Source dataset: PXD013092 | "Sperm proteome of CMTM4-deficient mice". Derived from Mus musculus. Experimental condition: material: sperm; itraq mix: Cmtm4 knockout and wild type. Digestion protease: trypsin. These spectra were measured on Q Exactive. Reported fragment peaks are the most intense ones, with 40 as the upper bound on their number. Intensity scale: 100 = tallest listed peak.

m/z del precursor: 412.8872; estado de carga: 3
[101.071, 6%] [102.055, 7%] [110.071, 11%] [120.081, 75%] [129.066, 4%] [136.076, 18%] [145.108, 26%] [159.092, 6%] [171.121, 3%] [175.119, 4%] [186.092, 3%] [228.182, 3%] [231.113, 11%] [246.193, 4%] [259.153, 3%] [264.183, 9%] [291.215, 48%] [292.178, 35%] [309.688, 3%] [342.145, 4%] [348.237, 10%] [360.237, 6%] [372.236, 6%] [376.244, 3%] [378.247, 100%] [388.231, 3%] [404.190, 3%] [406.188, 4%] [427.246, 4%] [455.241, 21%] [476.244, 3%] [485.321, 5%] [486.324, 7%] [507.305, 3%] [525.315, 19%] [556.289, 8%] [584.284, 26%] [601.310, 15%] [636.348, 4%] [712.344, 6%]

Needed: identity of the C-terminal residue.
The residue is lysine (K).

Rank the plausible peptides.
(+144.10)-FYEQFSK(+144.10)
Certainty: 99%
Competing matches: none in contention

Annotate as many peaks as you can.
y1 = 291.22, y2 = 378.25, y3 = 525.32, b1 = 292.18, b2 = 455.24, b3 = 584.28, b4 = 712.34, y2-H2O = 360.24, y3-H2O = 507.31, y4-NH3 = 636.35, a1 = 264.18, a2 = 427.25, a3 = 556.29, immonium Q = 101.07, immonium E = 102.06, immonium F = 120.08, immonium Y = 136.08, tag ion = 145.11

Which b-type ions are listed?
b1, b2, b3 and b4.